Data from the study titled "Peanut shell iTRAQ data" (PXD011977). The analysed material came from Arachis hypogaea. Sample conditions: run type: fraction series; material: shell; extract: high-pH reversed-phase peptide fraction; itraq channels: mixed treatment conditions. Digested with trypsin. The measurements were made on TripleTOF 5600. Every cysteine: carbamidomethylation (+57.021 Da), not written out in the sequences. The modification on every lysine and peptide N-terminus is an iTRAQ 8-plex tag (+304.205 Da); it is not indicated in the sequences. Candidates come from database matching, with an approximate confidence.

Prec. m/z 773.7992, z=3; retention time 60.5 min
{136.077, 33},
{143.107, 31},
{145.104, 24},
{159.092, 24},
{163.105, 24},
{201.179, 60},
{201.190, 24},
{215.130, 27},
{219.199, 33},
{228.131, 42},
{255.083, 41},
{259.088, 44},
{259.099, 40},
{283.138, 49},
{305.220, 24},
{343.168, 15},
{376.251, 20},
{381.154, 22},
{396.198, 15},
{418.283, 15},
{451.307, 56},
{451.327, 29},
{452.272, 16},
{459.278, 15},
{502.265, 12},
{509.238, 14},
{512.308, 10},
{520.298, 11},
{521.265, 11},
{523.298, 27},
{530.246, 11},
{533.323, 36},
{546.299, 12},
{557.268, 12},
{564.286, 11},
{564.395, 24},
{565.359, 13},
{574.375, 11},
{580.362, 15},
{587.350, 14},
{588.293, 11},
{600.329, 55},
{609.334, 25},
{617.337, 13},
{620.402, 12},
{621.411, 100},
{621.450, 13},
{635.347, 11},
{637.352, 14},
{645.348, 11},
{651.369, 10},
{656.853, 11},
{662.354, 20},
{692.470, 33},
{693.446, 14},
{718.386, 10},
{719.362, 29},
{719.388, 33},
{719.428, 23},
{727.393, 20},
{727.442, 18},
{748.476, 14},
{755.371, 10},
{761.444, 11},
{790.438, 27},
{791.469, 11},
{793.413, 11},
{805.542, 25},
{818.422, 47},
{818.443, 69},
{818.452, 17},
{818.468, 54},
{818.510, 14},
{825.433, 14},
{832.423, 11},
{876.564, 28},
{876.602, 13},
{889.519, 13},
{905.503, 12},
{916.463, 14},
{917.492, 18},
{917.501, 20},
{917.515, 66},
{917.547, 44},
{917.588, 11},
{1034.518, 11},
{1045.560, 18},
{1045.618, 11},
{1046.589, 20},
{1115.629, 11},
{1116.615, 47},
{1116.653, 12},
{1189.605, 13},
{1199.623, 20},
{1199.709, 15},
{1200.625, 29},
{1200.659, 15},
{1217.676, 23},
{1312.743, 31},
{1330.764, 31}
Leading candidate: LN[+0.9840]EGVVQATLLALAGLK (almost certain, 98%)
Calculated mass: 2318.4035 Da | Share of listed intensity explained: 19% | Bond coverage: 11 of 16 | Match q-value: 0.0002 | Precursor neutral mass: 2318.376 Da
Ion assignments: 564.395 [y2], 692.470 [y4], 805.542 [y5], 533.323 [b2], 662.354 [b3], 719.388 [b4], 818.452 [b5], 917.515 [b6], 1116.615 [b8], 1217.676 [b9], 1330.764 [b10], 693.446 [y11-NH3^2+], 645.348 [b3-NH3], 1200.625 [b9-NH3], 1312.743 [b10-H2O]